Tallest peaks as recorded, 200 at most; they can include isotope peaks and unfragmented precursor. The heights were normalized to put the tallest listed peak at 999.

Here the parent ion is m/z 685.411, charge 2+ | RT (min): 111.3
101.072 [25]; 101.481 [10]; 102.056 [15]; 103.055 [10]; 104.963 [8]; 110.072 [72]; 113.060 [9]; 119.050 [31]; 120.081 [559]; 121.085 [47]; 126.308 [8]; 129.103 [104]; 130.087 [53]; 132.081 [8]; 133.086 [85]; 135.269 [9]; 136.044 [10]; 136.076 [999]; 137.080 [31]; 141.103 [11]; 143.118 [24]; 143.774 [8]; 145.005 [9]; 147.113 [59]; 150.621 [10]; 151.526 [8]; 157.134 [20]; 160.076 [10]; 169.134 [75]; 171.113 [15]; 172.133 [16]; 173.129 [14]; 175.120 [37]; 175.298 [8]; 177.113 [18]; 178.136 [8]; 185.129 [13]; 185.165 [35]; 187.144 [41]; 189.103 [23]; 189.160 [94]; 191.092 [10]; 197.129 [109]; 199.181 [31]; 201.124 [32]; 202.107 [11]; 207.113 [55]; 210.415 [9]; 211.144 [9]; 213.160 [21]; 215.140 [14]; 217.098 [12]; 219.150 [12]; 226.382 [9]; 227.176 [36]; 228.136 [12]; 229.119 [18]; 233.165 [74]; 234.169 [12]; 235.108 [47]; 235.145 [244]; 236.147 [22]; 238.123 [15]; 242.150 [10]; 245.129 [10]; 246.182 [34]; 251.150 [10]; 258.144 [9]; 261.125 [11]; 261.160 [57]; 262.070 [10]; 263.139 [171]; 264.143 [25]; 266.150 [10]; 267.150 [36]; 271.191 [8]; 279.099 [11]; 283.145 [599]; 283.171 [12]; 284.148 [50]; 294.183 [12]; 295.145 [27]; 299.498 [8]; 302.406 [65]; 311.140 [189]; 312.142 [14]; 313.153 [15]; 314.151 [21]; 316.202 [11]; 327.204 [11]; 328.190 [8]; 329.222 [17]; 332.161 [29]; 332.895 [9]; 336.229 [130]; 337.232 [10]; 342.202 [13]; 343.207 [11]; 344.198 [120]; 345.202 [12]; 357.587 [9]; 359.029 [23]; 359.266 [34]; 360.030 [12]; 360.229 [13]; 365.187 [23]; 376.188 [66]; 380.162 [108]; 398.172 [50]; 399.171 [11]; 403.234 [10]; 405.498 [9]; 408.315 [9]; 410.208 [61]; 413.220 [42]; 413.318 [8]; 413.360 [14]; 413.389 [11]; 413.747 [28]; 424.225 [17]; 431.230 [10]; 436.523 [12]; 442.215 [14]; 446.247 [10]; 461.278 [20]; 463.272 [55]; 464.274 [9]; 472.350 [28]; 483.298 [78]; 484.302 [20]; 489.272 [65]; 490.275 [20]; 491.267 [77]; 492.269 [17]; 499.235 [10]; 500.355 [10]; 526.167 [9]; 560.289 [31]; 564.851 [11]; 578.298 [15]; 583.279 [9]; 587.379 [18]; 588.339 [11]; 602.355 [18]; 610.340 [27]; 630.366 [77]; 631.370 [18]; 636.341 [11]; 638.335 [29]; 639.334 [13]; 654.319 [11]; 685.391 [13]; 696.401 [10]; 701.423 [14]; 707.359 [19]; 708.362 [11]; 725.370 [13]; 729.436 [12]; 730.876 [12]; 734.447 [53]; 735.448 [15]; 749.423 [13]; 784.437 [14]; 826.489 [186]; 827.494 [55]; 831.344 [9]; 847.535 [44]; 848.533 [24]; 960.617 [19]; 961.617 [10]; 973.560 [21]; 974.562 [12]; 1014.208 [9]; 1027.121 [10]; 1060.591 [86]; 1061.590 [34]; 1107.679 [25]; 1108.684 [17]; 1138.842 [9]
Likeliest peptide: VYFLIFDLLVK (prob. 0.99)
Calculated mass: 1368.8057 Da; Bonds covered: 9 of 10; Protein: Glomulin (GLMN, Q92990); Protein positions: 85-95; Taxon: Homo sapiens; Order not fixed by the main ion series: V1-Y2
Fragment matches:
imm(F): 120.081
imm(F) isotope: 121.085
y(1)-H2O: 129.103
y(1)-NH3: 130.087
imm(Y): 136.076
imm(Y) isotope: 137.080
y(1): 147.113
a(2): 235.145
a(2) isotope: 236.147
b(2)-H2O: 245.129
y(2): 246.182
b(2): 263.139
b(2) isotope: 264.143
internal DLL: 342.202
y(3): 359.266
internal IFD: 376.188
b(3): 410.208
internal YFL: 424.225
y(4): 472.350
internal LIFD: 489.272
internal LIFD isotope: 490.275
y(5): 587.379
y(6): 734.447
y(6) isotope: 735.448
y(7): 847.535
y(7) isotope: 848.533
y(8): 960.617
y(8) isotope: 961.617
y(9): 1107.679
y(9) isotope: 1108.684

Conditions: Sampled organism(s): Homo sapiens. Sample details: strain: U2OS; material: cells; treatment: MG132 (proteasome inhibitor); dose: 10 µM; time: 4 h; medium: DMEM with 10% fetal bovine serum; extract: diGly (K-ε-GG) antibody enrichment; fraction: pool P2. Proteins were digested with trypsin. Which instrument and fragmentation? Q Exactive and HCD.